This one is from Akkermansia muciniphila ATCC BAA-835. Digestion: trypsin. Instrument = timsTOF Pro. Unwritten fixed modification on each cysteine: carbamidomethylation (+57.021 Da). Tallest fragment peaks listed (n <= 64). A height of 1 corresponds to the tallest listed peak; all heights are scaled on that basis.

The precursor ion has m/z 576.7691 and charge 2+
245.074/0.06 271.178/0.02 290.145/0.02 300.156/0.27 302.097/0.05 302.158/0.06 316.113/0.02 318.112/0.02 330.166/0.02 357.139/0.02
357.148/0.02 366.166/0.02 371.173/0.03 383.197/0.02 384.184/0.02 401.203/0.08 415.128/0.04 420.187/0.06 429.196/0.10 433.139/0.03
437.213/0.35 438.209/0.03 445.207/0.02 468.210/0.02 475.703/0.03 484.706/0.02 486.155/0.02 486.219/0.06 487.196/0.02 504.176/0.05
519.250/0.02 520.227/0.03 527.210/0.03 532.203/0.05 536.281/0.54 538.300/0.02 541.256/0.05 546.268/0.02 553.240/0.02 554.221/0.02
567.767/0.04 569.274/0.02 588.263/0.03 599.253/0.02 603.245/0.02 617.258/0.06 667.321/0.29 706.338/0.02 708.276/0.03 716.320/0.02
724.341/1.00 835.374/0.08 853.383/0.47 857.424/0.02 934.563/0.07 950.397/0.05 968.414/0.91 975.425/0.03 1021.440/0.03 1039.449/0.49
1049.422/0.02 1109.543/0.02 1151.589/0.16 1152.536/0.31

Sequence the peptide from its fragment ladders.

Given a precursor m/z of 576.7691 and a charge of 2+, the neutral mass equals 1151.524 Da.

y series, C-terminal end first, starting from the mass of water plus a proton (19.018):
y2 290.145: +271.127 = tentatively D + R, order unknown
y3 437.213: +147.068 = F
y4 536.281: +99.068 = V
y5 667.321: +131.040 = M
y6 724.341: +57.020 = G
y7 853.383: +129.042 = E
y8 968.414: +115.031 = D
y9 1039.449: +71.035 = A
Subtract the last y ion from the whole peptide (MH+): 113.08 = L/I

b ions: N-terminus first, starting mass one proton (1.007):
b(n) 300.156: +299.149 = tentatively L/I + W, order unknown
b(n) 429.196: +129.040 = E
b(n) 486.219: +57.023 = G
b(n) 617.258: +131.039 = M
b(n) 716.320: +99.062 = V
From the final b ion to the full peptide (MH+, water subtracted): 418.20 = an unassigned stretch

Combined: LADEGMVF[gap 271.127]. These steps give only the mass of each gap. Each L may be isoleucine.

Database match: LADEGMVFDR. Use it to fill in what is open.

271.127 = DR (calculated 271.128)
Calculated mass 1151.528 Da; observed 1151.524 Da.

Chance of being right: 99%
Peak identities:
| m/z | ion |
|---|---|
| 245.07 | internal-DE |
| 290.15 | y2 |
| 300.16 | b3 |
| 302.10 | internal-DEG |
| 316.11 | internal-ADE |
| 318.11 | internal-EGM |
| 401.20 | a4 |
| 420.19 | y3-NH3 |
| 429.20 | b4 |
| 433.14 | internal-DEGM |
| 437.21 | y3 |
| 468.21 | b5-H2O |
| 475.70 | y8-H2O^2 |
| 484.71 | y8^2 |
| 486.22 | b5 |
| 519.25 | y4-NH3 |
| 520.23 | y9^2 |
| 536.28 | y4 |
| 567.77 | precursor-H2O^2 |
| 599.25 | b6-H2O |
| 617.26 | b6 |
| 667.32 | y5 |
| 706.34 | y6-H2O |
| 716.32 | b7 |
| 724.34 | y6 |
| 835.37 | y7-H2O |
| 853.38 | y7 |
| 950.40 | y8-H2O |
| 968.41 | y8 |
| 1021.44 | y9-H2O |
| 1039.45 | y9 |
| 1152.54 | precursor |